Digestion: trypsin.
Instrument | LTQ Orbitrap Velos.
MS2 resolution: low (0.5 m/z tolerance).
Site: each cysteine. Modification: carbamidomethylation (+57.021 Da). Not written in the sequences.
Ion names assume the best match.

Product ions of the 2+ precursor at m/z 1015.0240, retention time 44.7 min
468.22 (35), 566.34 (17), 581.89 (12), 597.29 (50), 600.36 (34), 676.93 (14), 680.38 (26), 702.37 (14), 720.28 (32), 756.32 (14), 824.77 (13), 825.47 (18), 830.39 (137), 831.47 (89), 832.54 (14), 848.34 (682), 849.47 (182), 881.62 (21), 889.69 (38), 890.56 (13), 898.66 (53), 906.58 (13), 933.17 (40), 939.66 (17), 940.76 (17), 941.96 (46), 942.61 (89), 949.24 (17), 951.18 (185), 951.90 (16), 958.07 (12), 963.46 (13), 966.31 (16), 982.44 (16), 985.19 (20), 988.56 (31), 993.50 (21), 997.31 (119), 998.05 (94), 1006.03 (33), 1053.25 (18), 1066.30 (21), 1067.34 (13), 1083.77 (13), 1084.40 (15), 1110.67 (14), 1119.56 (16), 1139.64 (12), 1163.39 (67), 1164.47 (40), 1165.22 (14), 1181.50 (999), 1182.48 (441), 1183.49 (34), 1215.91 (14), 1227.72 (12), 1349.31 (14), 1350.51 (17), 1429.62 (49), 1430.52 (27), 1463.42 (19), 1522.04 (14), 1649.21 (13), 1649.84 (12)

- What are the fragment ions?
  680.38 y6, 848.34 y8 +PA, 1429.62 y12, 951.18 y16^2, 600.36 b5, 1066.30 b8 +RYF, 1181.50 b9 +D, 830.39 y8-18, 468.22 b4-17, 1163.39 b9-18, 1006.03 precursor-18^2, 831.47 y8-18 M+1, 849.47 y8 M+1, 1067.34 b8 M+1, 1182.48 b9 M+1, 1430.52 y12 M+1

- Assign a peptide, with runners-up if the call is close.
  KLWGDRYFDPANGKFSK
Assignment confidence: near certain
Other possibilities: none

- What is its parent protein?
  Elongation factor 2 (EEF2, P13639), residues 259 to 275.

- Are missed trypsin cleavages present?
  3, after K1, R6 and K14.